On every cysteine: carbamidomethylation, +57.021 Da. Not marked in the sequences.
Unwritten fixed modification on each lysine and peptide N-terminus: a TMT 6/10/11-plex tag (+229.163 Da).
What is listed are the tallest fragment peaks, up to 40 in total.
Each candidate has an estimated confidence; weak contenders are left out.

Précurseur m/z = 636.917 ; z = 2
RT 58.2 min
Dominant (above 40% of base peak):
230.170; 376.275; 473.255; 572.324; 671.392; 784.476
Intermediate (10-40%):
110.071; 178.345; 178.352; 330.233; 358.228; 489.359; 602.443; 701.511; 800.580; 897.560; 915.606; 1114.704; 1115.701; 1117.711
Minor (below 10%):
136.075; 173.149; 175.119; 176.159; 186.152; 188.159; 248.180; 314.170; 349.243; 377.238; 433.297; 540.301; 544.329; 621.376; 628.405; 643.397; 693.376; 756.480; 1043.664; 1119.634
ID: QDVVLIK
Estimated confidence: firm
Other possibilities: n/a
Calculated monoisotopic mass: 1271.8219 Da
Bonds covered: 6 of 6
Interpreted peaks:
y1	376.275
y2	489.359
y3	602.443
y4	701.511
y5	800.580
y6	915.606
b1	358.228
b2	473.255
b3	572.324
b4	671.392
b5	784.476
b6	897.560
a1	330.233
a3	544.329
a4	643.397
a5	756.480
parent-NH3²⁺	628.405
int(DVV)	314.170
tag ion	230.170

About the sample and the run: The study's record names Homo sapiens and Mus musculus. Recorded for this sample: material: patient-derived xenograft tumor; clinical group: ER-positive breast cancer; fraction: 05. Protease used: trypsin. The instrument was LTQ Orbitrap, and the fragmentation method was HCD.